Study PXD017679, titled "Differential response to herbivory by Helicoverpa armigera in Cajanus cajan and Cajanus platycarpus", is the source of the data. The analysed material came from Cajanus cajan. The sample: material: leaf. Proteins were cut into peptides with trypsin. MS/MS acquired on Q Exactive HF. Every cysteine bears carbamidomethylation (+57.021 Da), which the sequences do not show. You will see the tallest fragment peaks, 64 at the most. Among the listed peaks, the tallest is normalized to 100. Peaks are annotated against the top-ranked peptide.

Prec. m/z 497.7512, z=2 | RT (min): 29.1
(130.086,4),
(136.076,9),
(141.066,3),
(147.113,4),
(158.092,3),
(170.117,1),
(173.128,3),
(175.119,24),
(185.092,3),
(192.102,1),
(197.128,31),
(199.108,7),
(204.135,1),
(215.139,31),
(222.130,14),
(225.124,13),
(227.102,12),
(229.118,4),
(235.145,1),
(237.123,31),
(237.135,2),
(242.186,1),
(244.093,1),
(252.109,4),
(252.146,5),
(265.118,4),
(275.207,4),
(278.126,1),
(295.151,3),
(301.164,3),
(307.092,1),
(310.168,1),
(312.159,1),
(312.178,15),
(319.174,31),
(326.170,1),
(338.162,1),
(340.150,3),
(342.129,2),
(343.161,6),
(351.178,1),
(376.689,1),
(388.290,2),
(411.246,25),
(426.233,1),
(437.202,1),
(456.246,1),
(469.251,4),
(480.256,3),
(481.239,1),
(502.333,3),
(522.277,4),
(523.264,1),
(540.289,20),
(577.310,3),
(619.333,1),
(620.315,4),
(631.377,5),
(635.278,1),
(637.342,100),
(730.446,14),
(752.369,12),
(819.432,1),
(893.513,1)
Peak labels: 175.119 y1; 312.178 y2; 411.246 y3; 540.289 y4; 637.342 y5; 319.174 y5++; 752.369 y6; 376.689 y6++; 158.092 y1-NH3; 295.151 y2-NH3; 522.277 y4-H2O; 523.264 y4-NH3; 619.333 y5-H2O; 620.315 y5-NH3; 310.168 y5-H2O++; 225.124 b2-H2O; 340.150 b3-H2O; 437.202 b4-H2O; 215.139 a2; 199.108 int PE-CO; 227.102 int PE; 229.118 int LD; 237.135 int VH; 326.170 int LDP; 342.129 int DPE
Proposed peptide: ELDPEVHR
Probability: 0.99
PTMs: none
Monoisotopic mass: 993.4880 Da
Intensity explained: 64%
Backbone bonds with an ion: 6 of 7